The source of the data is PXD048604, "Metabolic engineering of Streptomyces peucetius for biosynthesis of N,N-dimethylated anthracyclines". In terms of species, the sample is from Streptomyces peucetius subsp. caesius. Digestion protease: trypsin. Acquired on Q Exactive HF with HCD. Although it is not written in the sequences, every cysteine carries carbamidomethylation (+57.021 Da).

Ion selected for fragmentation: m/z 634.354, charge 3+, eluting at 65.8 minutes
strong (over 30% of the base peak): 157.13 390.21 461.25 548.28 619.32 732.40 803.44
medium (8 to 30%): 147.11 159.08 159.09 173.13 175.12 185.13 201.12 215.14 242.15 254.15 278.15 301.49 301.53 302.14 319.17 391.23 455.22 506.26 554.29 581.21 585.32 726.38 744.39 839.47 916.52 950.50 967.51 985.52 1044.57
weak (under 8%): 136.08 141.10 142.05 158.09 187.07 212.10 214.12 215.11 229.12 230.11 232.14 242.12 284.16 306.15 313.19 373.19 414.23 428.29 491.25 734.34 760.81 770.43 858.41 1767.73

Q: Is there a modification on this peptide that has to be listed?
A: No modifications to list.

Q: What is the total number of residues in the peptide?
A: 21 amino acid residues.

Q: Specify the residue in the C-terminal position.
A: That is arginine (R).

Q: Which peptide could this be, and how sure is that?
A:
* GGVGTTVTAIQLALASAASGR (0.99)

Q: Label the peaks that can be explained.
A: y7 at 619.32 | int(AI-CO) at 157.13 | y6 at 548.28 | y8 at 732.40 | y9 at 803.44 | y5 at 461.25 | y4 at 390.21 | int(AI) at 185.13 | y1 at 175.12 | y10 at 916.52 | b11 at 985.52 | int(IQ) at 242.15 | b9-H2O at 726.38 | b11-H2O at 967.51 | y3 at 319.17 | int(TV) at 201.12 | b7-H2O at 554.29 | y11 at 1044.57 | b6-H2O at 455.22 | int(TV-CO) at 173.13 | y3-NH3 at 302.14 | b9 at 744.39 | b10-H2O at 839.47 | int(GT) at 159.08 | int(TAIQ) at 414.23 | int(ASA) at 230.11 | int(AIQ) at 313.19 | y1-NH3 at 158.09 | int(ASA-H2O) at 212.10 | y2 at 232.14 | y2-NH3 at 215.11 | b3 at 214.12

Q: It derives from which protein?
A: AAA family ATPase (OGH68_23470, A0ABY6IAZ2), residues 157 to 177.

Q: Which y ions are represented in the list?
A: y1, y2, y3, y4, y5, y6, y7, y8, y9, y10 and y11.

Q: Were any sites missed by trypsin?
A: There are none.